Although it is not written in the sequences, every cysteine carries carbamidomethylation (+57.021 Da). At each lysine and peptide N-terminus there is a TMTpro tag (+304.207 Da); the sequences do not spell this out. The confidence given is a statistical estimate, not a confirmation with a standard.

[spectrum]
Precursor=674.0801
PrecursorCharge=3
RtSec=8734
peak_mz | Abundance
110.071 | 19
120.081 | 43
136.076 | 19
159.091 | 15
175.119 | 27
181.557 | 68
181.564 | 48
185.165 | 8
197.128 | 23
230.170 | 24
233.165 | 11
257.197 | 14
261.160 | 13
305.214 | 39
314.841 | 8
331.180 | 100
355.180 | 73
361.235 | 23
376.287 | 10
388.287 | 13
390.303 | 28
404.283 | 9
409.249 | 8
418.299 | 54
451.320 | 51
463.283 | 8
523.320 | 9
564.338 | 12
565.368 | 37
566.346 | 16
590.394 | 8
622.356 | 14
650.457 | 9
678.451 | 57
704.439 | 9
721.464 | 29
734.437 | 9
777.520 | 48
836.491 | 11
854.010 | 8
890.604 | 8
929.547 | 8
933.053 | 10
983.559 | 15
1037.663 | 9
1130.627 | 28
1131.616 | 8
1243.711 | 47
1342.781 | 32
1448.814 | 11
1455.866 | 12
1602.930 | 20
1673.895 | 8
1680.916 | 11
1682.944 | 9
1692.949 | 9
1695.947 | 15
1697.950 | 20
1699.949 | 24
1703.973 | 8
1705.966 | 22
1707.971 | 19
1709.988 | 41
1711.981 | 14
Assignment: LFLVLFFDNKR
Confidence: 0.99
Elemental formula: C86[13C]14H156N18[15N]4O21
Calculated monoisotopic mass: 2019.2166 Da
Precursor error: +0.9 ppm
Matched intensity: 42%
Bond coverage: 9 of 10
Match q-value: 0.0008
Fragment ions: 678.451 = b(3), 418.299 = b(1), 777.520 = b(4), 1243.711 = y(7), 120.081 = immonium F, 305.214 = tag ion, 565.368 = b(2), 1342.781 = y(8), 721.464 = y(3), 390.303 = a(1), 1130.627 = y(6), 175.119 = y(1), 361.235 = y(3)^2, 1602.930 = y(10), 983.559 = y(5), 622.356 = y(7)^2, 1455.866 = y(9), 836.491 = y(4), 704.439 = y(3)-NH3, 1037.663 = b(6), 650.457 = a(3), 590.394 = y(2)-NH3, 890.604 = b(5)

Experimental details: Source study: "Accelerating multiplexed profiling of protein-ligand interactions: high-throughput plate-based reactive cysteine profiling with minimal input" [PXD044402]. The sample comes from Homo sapiens. Experimental condition: strain: HEK293T; material: cell lysate; extract: DBIA-labelled cysteine peptides, streptavidin enrichment. The protease here was trypsin. Mass spectrometer Orbitrap Eclipse, fragmentation HCD.